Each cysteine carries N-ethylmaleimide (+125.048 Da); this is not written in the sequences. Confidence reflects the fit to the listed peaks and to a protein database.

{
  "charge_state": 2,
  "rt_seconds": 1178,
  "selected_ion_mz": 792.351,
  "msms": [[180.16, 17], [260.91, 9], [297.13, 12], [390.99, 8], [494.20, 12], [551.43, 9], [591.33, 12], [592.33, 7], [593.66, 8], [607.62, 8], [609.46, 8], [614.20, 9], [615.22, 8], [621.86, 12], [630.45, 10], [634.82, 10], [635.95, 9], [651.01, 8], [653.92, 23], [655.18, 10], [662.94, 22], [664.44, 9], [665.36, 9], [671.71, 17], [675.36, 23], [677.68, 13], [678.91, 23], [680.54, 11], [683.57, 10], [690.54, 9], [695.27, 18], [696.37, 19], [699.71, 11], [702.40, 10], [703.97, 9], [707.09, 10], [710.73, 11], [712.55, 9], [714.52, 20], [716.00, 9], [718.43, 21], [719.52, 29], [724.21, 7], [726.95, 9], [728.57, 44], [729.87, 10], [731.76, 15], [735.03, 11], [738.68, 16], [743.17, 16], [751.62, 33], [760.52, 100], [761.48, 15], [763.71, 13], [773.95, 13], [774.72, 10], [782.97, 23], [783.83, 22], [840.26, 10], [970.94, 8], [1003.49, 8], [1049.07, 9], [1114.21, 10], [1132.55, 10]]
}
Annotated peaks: 718.43 (y5) | 664.44 (b5) | 751.62 (b6) | 1003.49 (b8)
Interpretation: IM(ox)QQM(ox)SDHRYDK
Confidence in the match: strong
Modifications: oxidation on M2 and oxidation on M5
Elemental formula: C64H102N20O23S2
Monoisotopic mass: 1582.6868 Da
Precursor neutral mass: 1582.687 Da
Residues whose order the peaks leave open: I1-M5, R9-K12

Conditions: Species listed for the study: Homo sapiens and Mus musculus. Recorded for this sample: extract: in-gel tryptic digest. The peptides result from digestion with trypsin. Measured on Orbitrap Fusion Lumos (HCD). Low-resolution MS/MS; allow 0.5 m/z on fragment masses.